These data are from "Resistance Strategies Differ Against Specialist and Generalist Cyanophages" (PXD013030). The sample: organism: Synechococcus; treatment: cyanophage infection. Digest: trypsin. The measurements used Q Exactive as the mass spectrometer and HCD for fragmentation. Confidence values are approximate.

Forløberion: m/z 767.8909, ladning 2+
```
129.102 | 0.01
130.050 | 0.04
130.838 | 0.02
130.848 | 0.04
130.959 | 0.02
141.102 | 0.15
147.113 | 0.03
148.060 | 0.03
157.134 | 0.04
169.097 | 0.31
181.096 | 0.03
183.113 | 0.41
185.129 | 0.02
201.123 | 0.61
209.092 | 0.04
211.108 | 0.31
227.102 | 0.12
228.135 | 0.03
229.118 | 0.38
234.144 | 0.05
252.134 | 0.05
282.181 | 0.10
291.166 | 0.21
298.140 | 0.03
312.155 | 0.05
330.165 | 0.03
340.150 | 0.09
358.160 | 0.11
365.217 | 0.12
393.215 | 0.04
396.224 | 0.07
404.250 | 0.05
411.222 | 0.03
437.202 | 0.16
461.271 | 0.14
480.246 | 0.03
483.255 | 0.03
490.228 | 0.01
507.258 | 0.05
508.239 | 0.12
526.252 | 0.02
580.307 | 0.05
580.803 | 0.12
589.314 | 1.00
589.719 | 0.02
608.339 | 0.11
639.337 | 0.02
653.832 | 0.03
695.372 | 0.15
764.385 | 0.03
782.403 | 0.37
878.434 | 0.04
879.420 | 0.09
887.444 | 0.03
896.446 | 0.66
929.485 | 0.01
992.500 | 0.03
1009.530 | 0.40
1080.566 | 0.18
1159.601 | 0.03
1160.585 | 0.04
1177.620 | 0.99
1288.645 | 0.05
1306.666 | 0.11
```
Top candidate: EVEPALNSSFGLGSK, 0.99
Elemental formula: C67H107N17O24
Monoisotopic mass: 1533.7675 Da
Mass error: -0.2 ppm
Share of listed intensity explained: 88%
Cleavages seen: 13 of 14
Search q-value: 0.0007
Measured neutral mass: 1533.767 Da
Fragment assignments:
```
129.102 | 0.01 [y1-H2O]
130.050 | 0.04 [unassigned]
130.838 | 0.02 [unassigned]
130.848 | 0.04 [unassigned]
130.959 | 0.02 [unassigned]
141.102 | 0.15 [internal-PA-CO]
147.113 | 0.03 [y1]
148.060 | 0.03 [unassigned]
157.134 | 0.04 [internal-AL-CO]
169.097 | 0.31 [internal-PA]
181.096 | 0.03 [unassigned]
183.113 | 0.41 [unassigned]
185.129 | 0.02 [internal-AL]
201.123 | 0.61 [a2]
209.092 | 0.04 [internal-EP-H2O]
211.108 | 0.31 [b2-H2O]
227.102 | 0.12 [internal-EP]
228.135 | 0.03 [internal-LN]
229.118 | 0.38 [b2]
234.144 | 0.05 [y2]
252.134 | 0.05 [unassigned]
282.181 | 0.10 [internal-PAL]
291.166 | 0.21 [y3]
298.140 | 0.03 [internal-EPA]
312.155 | 0.05 [unassigned]
330.165 | 0.03 [a3]
340.150 | 0.09 [b3-H2O]
358.160 | 0.11 [b3]
365.217 | 0.12 [unassigned]
393.215 | 0.04 [unassigned]
396.224 | 0.07 [internal-PALN]
404.250 | 0.05 [y4]
411.222 | 0.03 [internal-EPAL]
437.202 | 0.16 [b4-H2O]
461.271 | 0.14 [y5]
480.246 | 0.03 [unassigned]
483.255 | 0.03 [internal-PALNS]
490.228 | 0.01 [unassigned]
507.258 | 0.05 [unassigned]
508.239 | 0.12 [b5-H2O]
526.252 | 0.02 [b5]
580.307 | 0.05 [y12-H2O(2+)]
580.803 | 0.12 [y12-NH3(2+)]
589.314 | 1.00 [y12(2+)]
589.719 | 0.02 [unassigned]
608.339 | 0.11 [y6]
639.337 | 0.02 [b6]
653.832 | 0.03 [y13(2+)]
695.372 | 0.15 [y7]
764.385 | 0.03 [unassigned]
782.403 | 0.37 [y8]
878.434 | 0.04 [y9-H2O]
879.420 | 0.09 [y9-NH3]
887.444 | 0.03 [unassigned]
896.446 | 0.66 [y9]
929.485 | 0.01 [unassigned]
992.500 | 0.03 [y10-NH3]
1009.530 | 0.40 [y10]
1080.566 | 0.18 [y11]
1159.601 | 0.03 [y12-H2O]
1160.585 | 0.04 [y12-NH3]
1177.620 | 0.99 [y12]
1288.645 | 0.05 [y13-H2O]
1306.666 | 0.11 [y13]
```